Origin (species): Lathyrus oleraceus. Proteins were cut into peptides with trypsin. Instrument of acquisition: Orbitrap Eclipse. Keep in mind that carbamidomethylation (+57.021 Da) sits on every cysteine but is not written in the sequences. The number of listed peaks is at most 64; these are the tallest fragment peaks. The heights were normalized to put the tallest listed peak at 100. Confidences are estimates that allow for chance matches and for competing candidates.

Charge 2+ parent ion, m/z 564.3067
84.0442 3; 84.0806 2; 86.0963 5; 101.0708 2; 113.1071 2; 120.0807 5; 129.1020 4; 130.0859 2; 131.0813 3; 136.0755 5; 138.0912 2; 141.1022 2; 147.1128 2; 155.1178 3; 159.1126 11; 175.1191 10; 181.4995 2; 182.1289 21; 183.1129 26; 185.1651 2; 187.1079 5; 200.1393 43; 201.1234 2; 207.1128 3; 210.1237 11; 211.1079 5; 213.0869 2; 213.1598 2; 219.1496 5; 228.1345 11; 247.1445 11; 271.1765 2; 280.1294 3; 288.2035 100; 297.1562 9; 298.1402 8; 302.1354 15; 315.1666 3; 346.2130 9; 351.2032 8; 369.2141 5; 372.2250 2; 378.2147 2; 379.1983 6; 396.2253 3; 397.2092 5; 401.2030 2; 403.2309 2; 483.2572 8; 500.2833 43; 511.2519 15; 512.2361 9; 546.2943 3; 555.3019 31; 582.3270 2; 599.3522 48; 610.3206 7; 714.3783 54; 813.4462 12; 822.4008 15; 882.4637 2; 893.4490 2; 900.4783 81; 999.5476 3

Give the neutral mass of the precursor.
Multiplying (m/z − 1.00728) by 2 gives a neutral mass of 1126.599 Da.

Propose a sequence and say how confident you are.
QVSVDVPDIR, probability 99%

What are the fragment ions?
mz,ion
84.0442,immonium Q-NH3
86.0963,immonium L/I
101.0708,a1+
159.1126,int(VS-CO)
175.1191,y1+
187.1079,int(VS)
200.1393,a2+
210.1237,b2-H2O+
211.1079,b2-NH3+
213.0869,int(PD)
228.1345,b2+
271.1765,y2-NH3+
288.2035,y2+
297.1562,b3-H2O+
298.1402,b3-NH3+
302.1354,int(SVD)
315.1666,b3+
396.2253,b4-H2O+
397.2092,b4-NH3+
401.2030,int(VSVD)
403.2309,y3+
483.2572,y4-NH3+
500.2833,y4+
511.2519,b5-H2O+
512.2361,b5-NH3+
555.3019,precursor-H2O++
582.3270,y5-NH3+
599.3522,y5+
610.3206,b6-H2O+
714.3783,y6+
813.4462,y7+
822.4008,b8-H2O+
882.4637,y8-H2O+
900.4783,y8+
999.5476,y9+

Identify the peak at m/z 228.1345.
It is b2+ at m/z 228.1345: the first 2 residues (QV), charge 1+.